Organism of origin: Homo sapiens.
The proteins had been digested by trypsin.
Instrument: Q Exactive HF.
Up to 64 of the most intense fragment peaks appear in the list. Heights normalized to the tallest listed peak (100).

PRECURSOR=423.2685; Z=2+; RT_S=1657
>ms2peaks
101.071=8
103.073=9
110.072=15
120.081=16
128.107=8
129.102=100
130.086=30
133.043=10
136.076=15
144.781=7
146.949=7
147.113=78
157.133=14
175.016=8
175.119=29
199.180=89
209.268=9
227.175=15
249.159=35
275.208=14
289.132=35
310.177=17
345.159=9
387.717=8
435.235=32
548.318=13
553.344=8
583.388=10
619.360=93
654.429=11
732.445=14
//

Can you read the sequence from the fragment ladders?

A precursor at m/z 423.2685 with charge 2+ means a neutral mass of 844.522 Da.

Reading from the C-terminal end, the y series starts at water plus a proton (19.018):
y1 147.113: +128.095 = K
y2 275.208: +128.095 = K
y3 435.235: +160.027 = C(+57.02)
y4 548.318: +113.083 = L/I
y5 619.360: +71.042 = A
y6 732.445: +113.085 = L/I
Step from the final y ion to the whole peptide (MH+): 113.08 = L/I

LLALC[+57.0215]KK, calculated mass 844.520 Da, is the peptide that was matched. The ladders do not distinguish L from I.

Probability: 99%
Ion assignments: {"129.102": "y1-H2O", "619.360": "y5", "199.180": "a2", "147.113": "y1", "289.132": "internal C[+57.0215]K", "435.235": "y3", "130.086": "y1-NH3", "310.177": "y5^2", "227.175": "b2", "275.208": "y2", "732.445": "y6", "548.318": "y4", "133.043": "imm. C(cam)", "345.159": "internal ALC[+57.0215]"}